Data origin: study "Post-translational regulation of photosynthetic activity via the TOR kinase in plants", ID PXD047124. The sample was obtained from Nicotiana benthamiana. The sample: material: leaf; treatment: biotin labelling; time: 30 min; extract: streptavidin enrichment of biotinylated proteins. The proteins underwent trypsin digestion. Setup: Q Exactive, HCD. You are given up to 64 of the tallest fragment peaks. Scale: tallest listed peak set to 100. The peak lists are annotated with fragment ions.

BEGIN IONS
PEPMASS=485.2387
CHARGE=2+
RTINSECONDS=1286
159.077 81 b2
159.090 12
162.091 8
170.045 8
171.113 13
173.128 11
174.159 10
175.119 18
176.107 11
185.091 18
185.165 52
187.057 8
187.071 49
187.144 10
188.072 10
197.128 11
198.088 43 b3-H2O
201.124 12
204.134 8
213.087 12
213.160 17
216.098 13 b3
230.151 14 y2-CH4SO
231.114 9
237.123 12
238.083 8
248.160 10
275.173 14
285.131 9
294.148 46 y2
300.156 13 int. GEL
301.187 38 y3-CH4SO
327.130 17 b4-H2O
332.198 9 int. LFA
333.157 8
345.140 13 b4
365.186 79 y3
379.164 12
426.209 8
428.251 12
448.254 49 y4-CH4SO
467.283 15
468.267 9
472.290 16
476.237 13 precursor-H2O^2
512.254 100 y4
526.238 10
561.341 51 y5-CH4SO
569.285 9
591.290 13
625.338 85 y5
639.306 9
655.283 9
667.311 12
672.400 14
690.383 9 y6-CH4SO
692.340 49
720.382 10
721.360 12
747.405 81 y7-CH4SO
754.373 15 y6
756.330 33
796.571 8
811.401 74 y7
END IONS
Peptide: GTGELFAM[+15.9949]K
Confidence: confident
Calculated monoisotopic mass: 968.4637 Da
Mass error: -0.9 ppm
Neutral mass: 968.463 Da